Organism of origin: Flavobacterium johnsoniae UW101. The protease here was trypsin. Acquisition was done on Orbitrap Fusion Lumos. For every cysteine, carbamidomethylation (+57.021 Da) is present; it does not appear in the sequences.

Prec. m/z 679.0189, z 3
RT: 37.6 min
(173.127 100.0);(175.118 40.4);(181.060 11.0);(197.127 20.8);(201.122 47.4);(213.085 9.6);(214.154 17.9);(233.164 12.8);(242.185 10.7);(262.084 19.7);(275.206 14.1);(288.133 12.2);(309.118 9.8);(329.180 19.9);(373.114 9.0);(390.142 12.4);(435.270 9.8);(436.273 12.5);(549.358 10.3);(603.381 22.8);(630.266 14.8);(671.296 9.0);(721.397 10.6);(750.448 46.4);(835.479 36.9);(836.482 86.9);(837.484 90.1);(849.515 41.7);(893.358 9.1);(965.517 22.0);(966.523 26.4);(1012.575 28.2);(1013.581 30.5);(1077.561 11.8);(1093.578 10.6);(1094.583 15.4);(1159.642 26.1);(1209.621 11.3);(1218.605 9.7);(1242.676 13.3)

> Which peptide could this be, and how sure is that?
SLQIGTEM(+15.99)FYVFSQIKK - 99%

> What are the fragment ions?
* 275.206 = y2
* 603.381 = y5
* 750.448 = y6
* 849.515 = y7
* 1012.575 = y8
* 1159.642 = y9
* 201.122 = b2
* 329.180 = b3
* 1242.676 = y10-CH4SO
* 173.127 = a2
* 1013.581 = y8 13C

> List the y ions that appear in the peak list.
y2, y5, y6, y7, y8 and y9.

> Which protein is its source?
Protein tyrosine phosphatase (Fjoh_4421, A5FBI8), residues 188 to 204 (not unique: other genes encoding it, 1).